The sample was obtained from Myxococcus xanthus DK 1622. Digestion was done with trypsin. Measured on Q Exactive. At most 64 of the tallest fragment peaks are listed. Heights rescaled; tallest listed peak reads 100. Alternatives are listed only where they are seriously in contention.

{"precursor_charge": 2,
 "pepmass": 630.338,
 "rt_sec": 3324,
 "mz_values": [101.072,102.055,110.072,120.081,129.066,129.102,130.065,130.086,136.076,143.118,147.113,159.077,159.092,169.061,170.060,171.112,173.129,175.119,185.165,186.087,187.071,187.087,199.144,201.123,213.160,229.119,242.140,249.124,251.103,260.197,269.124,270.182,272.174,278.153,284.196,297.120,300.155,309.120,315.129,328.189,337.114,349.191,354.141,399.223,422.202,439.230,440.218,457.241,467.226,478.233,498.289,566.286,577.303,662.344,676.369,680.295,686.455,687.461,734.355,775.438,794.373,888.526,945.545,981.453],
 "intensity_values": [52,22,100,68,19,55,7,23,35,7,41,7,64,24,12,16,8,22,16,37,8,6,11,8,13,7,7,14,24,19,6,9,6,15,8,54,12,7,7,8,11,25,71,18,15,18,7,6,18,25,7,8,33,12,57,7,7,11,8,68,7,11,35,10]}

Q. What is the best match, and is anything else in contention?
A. EGQGLVVVEAMK [almost certain]

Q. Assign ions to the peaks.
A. 147.11 [y1] | 278.15 [y2] | 349.19 [y3] | 478.23 [y4] | 577.30 [y5] | 676.37 [y6] | 775.44 [y7] | 888.53 [y8] | 945.55 [y9] | 187.07 [b2] | 315.13 [b3] | 129.10 [y1-H2O] | 130.09 [y1-NH3] | 169.06 [b2-H2O] | 297.12 [b3-H2O] | 354.14 [b4-H2O] | 467.23 [b5-H2O] | 102.06 [a1] | 159.08 [a2] | 270.18 [internal-GLV] | 300.16 [internal-VEA] | 328.19 [internal-VVE] | 399.22 [internal-VVEA] | 101.07 [imm(Q)]

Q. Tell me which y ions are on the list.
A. y1, y2, y3, y4, y5, y6, y7, y8 and y9.

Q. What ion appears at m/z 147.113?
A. Ion y1 is the peak at m/z 147.113: the last residue (K), charge 1+.

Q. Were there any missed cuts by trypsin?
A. The peptide contains none.